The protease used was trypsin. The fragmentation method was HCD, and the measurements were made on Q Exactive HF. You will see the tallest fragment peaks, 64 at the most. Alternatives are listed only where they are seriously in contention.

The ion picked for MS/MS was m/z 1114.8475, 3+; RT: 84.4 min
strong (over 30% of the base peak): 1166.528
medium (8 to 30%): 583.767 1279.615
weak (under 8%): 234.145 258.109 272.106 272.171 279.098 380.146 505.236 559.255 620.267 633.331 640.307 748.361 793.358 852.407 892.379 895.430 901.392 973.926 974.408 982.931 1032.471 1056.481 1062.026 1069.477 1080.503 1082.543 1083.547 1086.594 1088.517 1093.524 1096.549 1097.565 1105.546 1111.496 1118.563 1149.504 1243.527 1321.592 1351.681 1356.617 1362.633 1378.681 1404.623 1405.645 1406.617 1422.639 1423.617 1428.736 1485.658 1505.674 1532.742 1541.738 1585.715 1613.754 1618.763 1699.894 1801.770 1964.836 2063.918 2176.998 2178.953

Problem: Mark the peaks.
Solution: y6+ (633.331) | y7+ (748.361) | y8+ (895.430) | y9+ (1069.477) | y10+ (1166.528) | y10++ (583.767) | y11+ (1279.615) | y11++ (640.307) | y12+ (1378.681) | y13+ (1541.738) | b5+ (559.255) | b8+ (852.407) | b12+ (1321.592) | b13+ (1422.639) | b14+ (1585.715) | b14++ (793.358) | b16+ (1801.770) | b16++ (901.392) | b17+ (1964.836) | b17++ (982.931) | b18+ (2063.918) | b18++ (1032.471) | b19+ (2176.998) | b26++ (1505.674) | y10-NH3+ (1149.504) | b13-H2O+ (1404.623) | b16-H2O++ (892.379) | b17-H2O++ (973.926) | b17-NH3++ (974.408) | b19-NH3++ (1080.503) | internal-QE (258.109) | internal-PC[Propionamide] (272.106) | internal-DY (279.098) | internal-YTD (380.146)

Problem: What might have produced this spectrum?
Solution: GMQELGVHPDQETYTDYVIPC[Propionamide]FDSVNSAR, probability 0.99

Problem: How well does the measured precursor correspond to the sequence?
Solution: The calculated m/z is 1114.8396, so the error is +7.1 ppm.